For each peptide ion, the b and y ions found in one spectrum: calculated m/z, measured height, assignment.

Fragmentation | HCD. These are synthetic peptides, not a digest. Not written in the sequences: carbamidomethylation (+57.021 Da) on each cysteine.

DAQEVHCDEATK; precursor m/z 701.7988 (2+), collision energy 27
147.113  21 y1
187.071  12 b2
248.160  23 y2
315.130  21 b3
319.198  16 y3
430.682  5 y7^2
444.173  49 b4
448.240  24 y4
480.216  6 y8^2
542.704  4 b9^2
543.241  19 b5
544.737  11 y9^2
563.267  9 y5
578.222  2 b10^2
608.767  31 y10^2
628.746  5 b11^2
644.285  44 y11^2
680.300  22 b6
723.298  38 y6
840.331  6 b7
860.357  100 y7
955.357  20 b8
959.425  38 y8
1084.400  16 b9
1088.468  31 y9
1155.437  20 b10
1216.526  3 y10
1256.485  13 b11

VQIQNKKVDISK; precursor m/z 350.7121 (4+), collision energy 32
147.113  61 y1
228.134  18 b2
234.145  100 y2
341.218  3 b3
345.213  4 y6^2
347.229  41 y3
391.571  2 y10^3
409.261  6 y7^2
462.256  38 y4
466.282  8 y8^2
530.311  6 y9^2
561.324  37 y5
586.854  1 y10^2
689.419  22 y6
817.514  6 y7
931.557  3 y8

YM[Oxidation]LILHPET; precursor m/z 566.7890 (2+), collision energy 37
120.066  4 y1
249.108  5 y2
311.106  69 b2
346.161  100 y3
424.190  29 b3
483.220  31 y4
537.274  9 b4
596.304  9 y5
650.358  2 b5
709.388  15 y6
787.417  3 b6
822.472  27 y7
969.507  6 y8

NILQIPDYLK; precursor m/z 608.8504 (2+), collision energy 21
147.113  2 y1
228.134  60 b2
260.197  1 y2
341.218  28 b3
423.260  1 y3
438.745  1 y7^2
469.277  14 b4
495.287  23 y8^2
551.829  3 y9^2
582.361  15 b5
635.340  40 y5
748.424  33 y6
876.483  51 y7
989.567  100 y8
1070.588  2 b9

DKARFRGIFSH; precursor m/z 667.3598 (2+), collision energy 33
156.077  96 y1
243.109  19 y2
244.129  1 b2
315.166  1 b3
387.722  2 b6^2
390.177  6 y3
471.267  4 b4
472.775  2 b8^2
510.280  1 y8^2
545.799  4 y9^2
546.309  7 b9^2
560.283  5 y5
589.825  16 b10^2
609.846  100 y10^2
774.437  2 b6
863.452  4 y7

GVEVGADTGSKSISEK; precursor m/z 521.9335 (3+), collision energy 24
147.113  1 y1
157.097  22 b2
286.140  18 b3
363.187  1 y3
385.208  4 b4
468.753  6 y9^2
526.267  8 y10^2
561.786  8 y11^2
590.296  100 y12^2
639.830  58 y13^2
704.352  100 y14^2
835.452  1 y8
936.500  1 y9

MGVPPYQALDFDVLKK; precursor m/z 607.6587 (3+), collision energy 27
147.113  3 y1
189.069  20 b2
275.208  1 y2
288.138  11 b3
375.231  1 y6^2
482.243  1 b5
487.360  1 y4
602.387  1 y5
645.307  1 b6
670.366  2 y11^2
718.893  6 y12^2
749.456  2 y6
767.419  100 y13^2
816.953  2 y14^2
845.464  9 y15^2
864.483  3 y7
1048.604  2 y9

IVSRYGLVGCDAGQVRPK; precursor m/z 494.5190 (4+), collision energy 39
147.113  24 y1
167.117  2 y4^3
213.160  11 b2
244.166  21 y2
342.711  9 y6^2
378.230  10 y7^2
395.235  2 b7^2
400.267  21 y3
435.743  6 y8^2
456.293  4 b4
499.335  36 y4
515.759  7 y9^2
544.269  13 y10^2
588.305  3 y16^3
593.803  2 y11^2
627.394  21 y5
676.378  81 b6
684.415  100 y6
755.452  50 y7
760.388  3 y14^2
789.462  30 b7
866.452  2 b16^2
870.479  43 y8
888.530  4 b8
945.552  3 b9
1030.510  8 y9
1087.531  18 y10

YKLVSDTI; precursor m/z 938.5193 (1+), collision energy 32
233.150  12 y2
292.166  81 b2
405.250  100 b3
435.209  5 y4
504.318  58 b4
534.277  14 y5
591.350  13 b5
647.361  14 y6
706.377  31 b6
775.456  13 y7
807.425  27 b7

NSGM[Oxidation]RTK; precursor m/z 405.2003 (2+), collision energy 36
147.113  30 y1
202.082  43 b2
248.160  19 y2
259.104  5 b3
276.152  5 y4^2
304.663  32 y5^2
348.179  59 y6^2
404.262  32 y3
551.297  22 y4
608.318  100 y5
695.350  59 y6